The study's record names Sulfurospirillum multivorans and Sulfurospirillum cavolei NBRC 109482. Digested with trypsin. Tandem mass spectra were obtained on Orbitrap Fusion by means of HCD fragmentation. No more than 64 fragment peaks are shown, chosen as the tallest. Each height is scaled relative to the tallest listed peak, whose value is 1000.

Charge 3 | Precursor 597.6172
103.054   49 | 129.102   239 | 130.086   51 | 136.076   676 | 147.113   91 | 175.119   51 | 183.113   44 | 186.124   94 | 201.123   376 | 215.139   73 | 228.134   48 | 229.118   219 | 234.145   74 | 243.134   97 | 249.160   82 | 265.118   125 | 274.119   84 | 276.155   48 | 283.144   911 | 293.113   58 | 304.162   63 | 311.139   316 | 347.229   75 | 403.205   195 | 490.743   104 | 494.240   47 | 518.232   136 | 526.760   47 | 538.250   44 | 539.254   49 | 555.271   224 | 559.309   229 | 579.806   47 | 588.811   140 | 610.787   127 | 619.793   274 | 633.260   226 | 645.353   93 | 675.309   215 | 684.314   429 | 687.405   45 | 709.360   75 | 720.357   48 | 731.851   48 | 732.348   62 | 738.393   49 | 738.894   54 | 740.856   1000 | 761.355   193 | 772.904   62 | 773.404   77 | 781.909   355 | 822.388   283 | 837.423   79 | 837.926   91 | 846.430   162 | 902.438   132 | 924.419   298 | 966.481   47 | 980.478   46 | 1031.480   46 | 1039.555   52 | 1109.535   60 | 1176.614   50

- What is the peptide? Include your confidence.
  1. FYLEEGKYKDDNGGR - 99%

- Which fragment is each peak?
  {"175.119": "y1", "403.205": "y4", "518.232": "y5", "633.260": "y6", "761.355": "y7", "924.419": "y8", "526.760": "y9²⁺", "1109.535": "y10", "555.271": "y10²⁺", "619.793": "y11²⁺", "684.314": "y12²⁺", "740.856": "y13²⁺", "494.240": "y13³⁺", "822.388": "y14²⁺", "311.139": "b2", "610.787": "y11-H2O²⁺", "675.309": "y12-H2O²⁺", "731.851": "y13-H2O²⁺", "732.348": "y13-NH3²⁺", "283.144": "a2", "186.124": "int. GK", "215.139": "int. LE-CO", "243.134": "int. LE", "136.076": "imm. Y"}
Probably mixed in: VESWIHTNHKPDISK/3 at m/z 597.64, with y1 147.113, b2 229.118, y2 234.145, y3 347.229, y5 559.309, y6 687.405, y9 1039.555, y10 1176.614